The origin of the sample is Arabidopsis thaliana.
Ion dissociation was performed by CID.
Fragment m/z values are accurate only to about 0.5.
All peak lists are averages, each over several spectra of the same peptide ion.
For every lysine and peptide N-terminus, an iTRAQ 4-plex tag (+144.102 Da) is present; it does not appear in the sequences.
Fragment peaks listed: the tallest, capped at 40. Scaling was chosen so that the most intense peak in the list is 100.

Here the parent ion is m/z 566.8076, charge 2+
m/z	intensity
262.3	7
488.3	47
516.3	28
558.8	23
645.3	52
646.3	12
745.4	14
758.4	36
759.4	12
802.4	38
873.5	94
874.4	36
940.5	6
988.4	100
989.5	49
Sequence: DAGQELLSR (prob. 0.99)
Modifications: only the fixed ones | Explained intensity: 69% | Backbone bonds with an ion: 7 of 8
Identified fragments: {"y2": 262.3, "y4": 488.3, "y6": 745.4, "y7": 802.4, "y8": 873.5, "b4": 516.3, "b5": 645.3, "b6": 758.4, "b8-H2O": 940.5, "b5 isotope": 646.3, "b6 isotope": 759.4, "y8 isotope": 874.4}